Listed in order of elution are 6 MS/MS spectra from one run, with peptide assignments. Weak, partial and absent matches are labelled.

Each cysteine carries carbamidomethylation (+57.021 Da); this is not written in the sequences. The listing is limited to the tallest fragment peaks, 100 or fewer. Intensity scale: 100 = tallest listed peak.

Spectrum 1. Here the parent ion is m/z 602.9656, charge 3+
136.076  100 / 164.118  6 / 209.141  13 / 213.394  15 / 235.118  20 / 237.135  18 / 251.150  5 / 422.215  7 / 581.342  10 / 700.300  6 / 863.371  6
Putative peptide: HVAGGYDYVYTPHISK
Confidence: highly likely, 90%
Other candidates: none in contention
Calculated monoisotopic mass: 1805.8737 Da | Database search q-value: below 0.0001 | Neutral mass: 1805.875 Da | Residues whose order the peaks leave open: H1-V2, A3-G5, Y6-D7, V9-T11, P12-K16
Matched peaks:
581.342 → y5
237.135 → b2
422.215 → b5
700.300 → b7
863.371 → b8
209.141 → a2
235.118 → PH internal
251.150 → HI internal
136.076 → immonium Y

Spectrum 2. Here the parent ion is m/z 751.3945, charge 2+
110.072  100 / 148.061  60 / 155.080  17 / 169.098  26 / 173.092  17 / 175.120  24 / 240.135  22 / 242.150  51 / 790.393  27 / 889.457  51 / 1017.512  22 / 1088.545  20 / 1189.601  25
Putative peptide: AGIATAQVNQELMR
Confidence: almost certain, 99%
Other candidates: none in contention
Calculated monoisotopic mass: 1500.7719 Da | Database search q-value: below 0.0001 | Neutral mass: 1500.774 Da | Residues whose order the peaks leave open: A1-I3, N9-M13
Matched peaks:
175.120 → y1
790.393 → y6
889.457 → y7
1017.512 → y8
1088.545 → y9
1189.601 → y10
242.150 → b3
155.080 → AT-H2O internal
173.092 → AT internal

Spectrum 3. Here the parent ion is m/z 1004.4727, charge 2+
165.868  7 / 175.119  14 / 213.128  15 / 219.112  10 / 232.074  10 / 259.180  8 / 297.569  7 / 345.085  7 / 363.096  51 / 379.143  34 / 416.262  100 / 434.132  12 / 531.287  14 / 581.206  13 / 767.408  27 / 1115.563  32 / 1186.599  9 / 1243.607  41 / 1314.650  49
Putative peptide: FACSDIAGAGYQHVDGAIR
Confidence: almost certain, 99%
Other candidates: none in contention
Calculated monoisotopic mass: 2006.9269 Da | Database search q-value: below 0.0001 | Neutral mass: 2006.931 Da | Residues whose order the peaks leave open: F1-A2, S4-D5, G10-Q12, H13-V14, G16-I18
Matched peaks:
175.119 → y1
416.262 → y4
531.287 → y5
767.408 → y7
1115.563 → y10
1186.599 → y11
1243.607 → y12
1314.650 → y13
219.112 → b2
379.143 → b3
581.206 → b5
232.074 → AC internal
345.085 → CSD-H2O internal
363.096 → CSD internal
434.132 → ACSD internal

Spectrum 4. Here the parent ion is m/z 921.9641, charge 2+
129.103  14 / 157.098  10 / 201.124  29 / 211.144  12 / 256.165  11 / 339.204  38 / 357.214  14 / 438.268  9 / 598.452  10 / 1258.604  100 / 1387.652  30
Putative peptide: GVVTVEPSADELSQAANR
Confidence: highly likely, 90%
Other candidates: none in contention
Calculated monoisotopic mass: 1841.9119 Da | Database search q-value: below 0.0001 | Neutral mass: 1841.914 Da | Residues whose order the peaks leave open: G1-V2, P7-R18
Matched peaks:
1258.604 → y12
1387.652 → y13
157.098 → b2
256.165 → b3
357.214 → b4
339.204 → b4-H2O
438.268 → b5-H2O
129.103 → a2
201.124 → VT internal

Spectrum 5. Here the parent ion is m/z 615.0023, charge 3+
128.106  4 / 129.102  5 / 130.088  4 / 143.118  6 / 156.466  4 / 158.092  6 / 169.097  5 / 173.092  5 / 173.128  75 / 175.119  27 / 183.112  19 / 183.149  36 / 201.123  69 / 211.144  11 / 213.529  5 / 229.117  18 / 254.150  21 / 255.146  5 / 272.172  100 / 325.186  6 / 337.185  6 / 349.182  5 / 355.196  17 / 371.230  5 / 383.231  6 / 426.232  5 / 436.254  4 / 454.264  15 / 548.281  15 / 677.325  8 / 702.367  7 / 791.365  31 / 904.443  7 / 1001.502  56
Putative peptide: TVATVVTAVPLNEAQSSR
Confidence: highly likely, 90%
Other candidates: none in contention
Calculated monoisotopic mass: 1841.9847 Da | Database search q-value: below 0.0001 | Neutral mass: 1841.985 Da | Residues whose order the peaks leave open: T1-V2, A3-V9, A14-Q15
Matched peaks:
175.119 → y1
349.182 → y3
548.281 → y5
677.325 → y6
791.365 → y7
904.443 → y8
1001.502 → y9
201.123 → b2
158.092 → y1-NH3
183.112 → b2-H2O
254.150 → b3-H2O
355.196 → b4-H2O
454.264 → b5-H2O
173.128 → a2
173.092 → AT internal
183.149 → PL-CO internal
211.144 → PL internal
325.186 → PLN internal
371.230 → VATV internal

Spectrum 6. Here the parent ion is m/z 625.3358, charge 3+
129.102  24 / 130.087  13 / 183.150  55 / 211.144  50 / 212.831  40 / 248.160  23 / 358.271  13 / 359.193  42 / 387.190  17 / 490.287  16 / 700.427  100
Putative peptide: LSDALGAGSMTGLPIIETK
Confidence: about even, 60%
Other candidates: none in contention
Neutral mass: 1872.986 Da
Matched peaks:
248.160 → y2
490.287 → y4
700.427 → y6
387.190 → b4
129.102 → y1-H2O
130.087 → y1-NH3
359.193 → y3-H2O
183.150 → LP-CO internal
211.144 → LP internal

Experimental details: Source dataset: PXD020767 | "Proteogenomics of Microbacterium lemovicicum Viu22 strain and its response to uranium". This one is from Microbacterium sp. LEw-1055. Conditions of this sample: strain: Viu22. Enzymatic digestion was performed using trypsin. The peptides were measured on Q Exactive HF.